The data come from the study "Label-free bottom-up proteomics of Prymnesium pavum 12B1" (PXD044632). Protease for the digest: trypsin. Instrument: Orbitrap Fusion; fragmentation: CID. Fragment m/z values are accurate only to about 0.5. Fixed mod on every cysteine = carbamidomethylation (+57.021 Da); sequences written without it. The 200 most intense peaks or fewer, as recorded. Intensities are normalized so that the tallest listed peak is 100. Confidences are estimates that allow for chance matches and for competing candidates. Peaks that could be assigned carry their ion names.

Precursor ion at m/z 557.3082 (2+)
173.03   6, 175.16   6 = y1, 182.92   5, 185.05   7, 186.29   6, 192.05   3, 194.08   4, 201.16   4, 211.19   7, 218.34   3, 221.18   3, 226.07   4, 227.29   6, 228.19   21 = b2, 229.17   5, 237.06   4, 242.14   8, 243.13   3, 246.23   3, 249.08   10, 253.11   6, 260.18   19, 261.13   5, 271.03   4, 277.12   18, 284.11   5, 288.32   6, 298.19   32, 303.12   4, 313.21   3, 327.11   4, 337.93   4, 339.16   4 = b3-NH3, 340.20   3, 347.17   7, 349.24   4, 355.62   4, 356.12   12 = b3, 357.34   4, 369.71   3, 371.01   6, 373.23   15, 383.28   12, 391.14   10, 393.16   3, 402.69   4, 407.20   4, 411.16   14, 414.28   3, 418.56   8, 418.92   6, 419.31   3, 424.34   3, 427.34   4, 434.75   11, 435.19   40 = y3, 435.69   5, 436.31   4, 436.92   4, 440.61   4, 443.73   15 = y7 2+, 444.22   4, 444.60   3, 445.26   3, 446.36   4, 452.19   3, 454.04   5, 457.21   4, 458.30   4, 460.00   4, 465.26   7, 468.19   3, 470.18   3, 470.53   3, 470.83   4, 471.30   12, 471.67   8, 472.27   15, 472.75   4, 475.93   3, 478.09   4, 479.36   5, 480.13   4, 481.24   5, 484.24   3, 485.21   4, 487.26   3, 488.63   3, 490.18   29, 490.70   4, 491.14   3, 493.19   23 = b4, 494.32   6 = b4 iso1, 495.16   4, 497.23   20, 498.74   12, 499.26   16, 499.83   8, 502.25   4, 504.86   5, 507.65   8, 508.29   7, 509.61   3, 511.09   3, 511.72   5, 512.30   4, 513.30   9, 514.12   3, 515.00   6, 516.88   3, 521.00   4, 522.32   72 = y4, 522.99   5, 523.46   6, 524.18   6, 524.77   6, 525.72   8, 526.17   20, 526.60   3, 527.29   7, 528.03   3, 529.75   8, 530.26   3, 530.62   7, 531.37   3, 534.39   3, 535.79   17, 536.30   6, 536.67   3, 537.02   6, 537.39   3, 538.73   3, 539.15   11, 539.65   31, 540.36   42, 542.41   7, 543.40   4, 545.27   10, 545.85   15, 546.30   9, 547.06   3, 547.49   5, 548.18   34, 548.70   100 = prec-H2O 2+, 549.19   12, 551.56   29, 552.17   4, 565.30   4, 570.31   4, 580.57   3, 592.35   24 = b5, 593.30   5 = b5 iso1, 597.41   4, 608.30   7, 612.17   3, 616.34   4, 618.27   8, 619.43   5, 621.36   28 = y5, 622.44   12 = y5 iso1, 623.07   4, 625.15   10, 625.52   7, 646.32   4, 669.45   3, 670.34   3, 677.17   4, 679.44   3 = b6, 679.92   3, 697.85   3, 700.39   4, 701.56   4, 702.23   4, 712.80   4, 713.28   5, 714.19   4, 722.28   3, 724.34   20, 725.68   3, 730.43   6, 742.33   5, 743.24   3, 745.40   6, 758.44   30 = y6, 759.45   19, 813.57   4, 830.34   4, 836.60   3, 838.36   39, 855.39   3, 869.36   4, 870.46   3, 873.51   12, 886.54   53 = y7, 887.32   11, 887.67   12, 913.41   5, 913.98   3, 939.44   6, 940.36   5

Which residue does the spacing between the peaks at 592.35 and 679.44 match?
The gap equals 87.09 and corresponds to serine (S), which has a residue mass of 87.03.

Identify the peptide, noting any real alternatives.
VQQHVSFLR - very strong